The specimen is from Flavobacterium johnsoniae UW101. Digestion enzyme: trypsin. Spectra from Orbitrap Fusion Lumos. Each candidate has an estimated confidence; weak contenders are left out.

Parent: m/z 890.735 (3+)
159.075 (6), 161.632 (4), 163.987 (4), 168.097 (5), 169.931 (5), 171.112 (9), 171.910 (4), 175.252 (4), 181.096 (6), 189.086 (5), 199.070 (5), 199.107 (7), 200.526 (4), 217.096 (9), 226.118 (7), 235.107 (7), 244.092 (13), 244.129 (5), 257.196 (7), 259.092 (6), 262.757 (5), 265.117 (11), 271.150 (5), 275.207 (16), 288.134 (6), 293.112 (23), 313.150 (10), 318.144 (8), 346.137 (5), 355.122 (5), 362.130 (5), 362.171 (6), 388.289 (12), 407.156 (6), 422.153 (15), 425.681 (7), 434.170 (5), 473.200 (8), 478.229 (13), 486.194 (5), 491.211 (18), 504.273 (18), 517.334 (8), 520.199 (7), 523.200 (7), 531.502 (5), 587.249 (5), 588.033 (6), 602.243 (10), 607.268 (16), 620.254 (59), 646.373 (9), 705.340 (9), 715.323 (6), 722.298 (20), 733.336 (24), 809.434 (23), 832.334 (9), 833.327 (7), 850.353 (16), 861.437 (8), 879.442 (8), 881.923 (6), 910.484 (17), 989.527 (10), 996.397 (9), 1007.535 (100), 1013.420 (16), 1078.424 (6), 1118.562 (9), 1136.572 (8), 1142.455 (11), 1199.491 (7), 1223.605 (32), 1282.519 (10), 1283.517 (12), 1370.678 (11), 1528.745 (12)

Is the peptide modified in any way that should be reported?
No modification to report.

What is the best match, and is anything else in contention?
SDKFEDQYEGTFSEPTYEEIKK
Reliability: 0.99
Could also be: none found

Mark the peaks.
int(GT) 159.08 | int(PT-CO) 171.11 | int(PT-H2O) 181.10 | int(PT) 199.11 | int(FS-H2O) 217.10 | int(FS) 235.11 | int(DQ) 244.09 | int(DK) 244.13 | y2-H2O 257.20 | int(EE) 259.09 | int(TY) 265.12 | y2 275.21 | int(YE) 293.11 | b3-H2O 313.15 | int(PTY) 362.17 | y3 388.29 | int(DQY) 407.16 | int(YEE) 422.15 | b7 2+ 425.68 | b4 478.23 | int(EPTY) 491.21 | y8 2+ 504.27 | y4 517.33 | int(FEDQ) 520.20 | int(TYEE) 523.20 | b5 607.27 | int(PTYEE) 620.25 | y5 646.37 | b6 722.30 | int(PTYEEI) 733.34 | y6 809.43 | b14 2+ 832.33 | b7-NH3 833.33 | b7 850.35 | y7 910.48 | y8-H2O 989.53 | b8-NH3 996.40 | y8 1007.54 | b8 1013.42 | y9-H2O 1118.56 | y9 1136.57 | b9 1142.46 | b10 1199.49 | y10 1223.61 | b11-H2O 1282.52 | b11-NH3 1283.52 | y11 1370.68 | y13 1528.75

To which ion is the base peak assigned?
At m/z 1007.535 the ion is y8, which denotes the last 8 residues (PTYEEIKK), charge 1+.

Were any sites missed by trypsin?
Missed cleavage count: 2; located after K3 and K21.

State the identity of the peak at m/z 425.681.
m/z 425.681, ion b7 2+, the first 7 residues (SDKFEDQ), charge 2+.

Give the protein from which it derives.
DUF2971 domain-containing protein (Fjoh_0116, A5FNR9), residues 41 to 62.